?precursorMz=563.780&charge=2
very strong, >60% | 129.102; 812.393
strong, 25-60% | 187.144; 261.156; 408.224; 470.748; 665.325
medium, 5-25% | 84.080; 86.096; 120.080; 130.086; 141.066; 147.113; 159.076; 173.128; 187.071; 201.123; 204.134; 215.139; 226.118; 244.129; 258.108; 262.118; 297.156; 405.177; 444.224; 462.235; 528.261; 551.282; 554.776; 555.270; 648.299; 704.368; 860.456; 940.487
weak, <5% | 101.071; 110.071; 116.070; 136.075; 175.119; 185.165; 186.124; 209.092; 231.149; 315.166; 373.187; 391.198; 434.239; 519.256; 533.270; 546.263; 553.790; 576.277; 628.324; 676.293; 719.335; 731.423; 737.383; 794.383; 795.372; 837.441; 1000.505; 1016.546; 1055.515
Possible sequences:
1. ADKFNE[Methyl]FGGK (fairly confident)
Molecular formula: C51H75N13O16; Calculated monoisotopic mass: 1125.5455 Da; Explained intensity: 78%; Bond coverage: 9 of 9; Observed mass: 1125.545 Da
Marked peaks:
ion	m/z
y1-H2O	129.10
y7	812.39
y6	665.33
y3	261.16
y8++	470.75
y4	408.22
b4	462.24
imm(K-NH3)	84.08
y2	204.13
y1	147.11
y5	551.28
y3-NH3	244.13
int(FNE[Methyl])	405.18
y9++	528.26
y8	940.49
imm(F)	120.08
y1-NH3	130.09
a2	159.08
b4-H2O	444.22
precursor-NH3++	555.27
b2	187.07
int(NE[Methyl])	258.11
b3-H2O	297.16
precursor-H2O++	554.78
int(FN)	262.12
y6-NH3	648.30
y9-H2O++	519.26
y2-H2O	186.12
y5-H2O	533.27
b5	576.28
y7-NH3	795.37
y9	1055.52
b3	315.17
b6	719.34
y7-H2O	794.38
a4	434.24
y4-NH3	391.20

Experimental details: Sample species: Prevotella intermedia ATCC 25611 = DSM 20706. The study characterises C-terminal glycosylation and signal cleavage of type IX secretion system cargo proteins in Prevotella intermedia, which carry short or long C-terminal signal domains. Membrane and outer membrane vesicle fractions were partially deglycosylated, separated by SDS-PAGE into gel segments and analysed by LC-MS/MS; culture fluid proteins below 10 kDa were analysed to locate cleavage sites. Sample details: strain: ATCC 25611; medium: brain-heart infusion and tryptic soy broth with hemin, vitamin K and cysteine; time: 24 h growth. Enzyme used for proteolysis: trypsin. Note that the instrument was Orbitrap Fusion Lumos.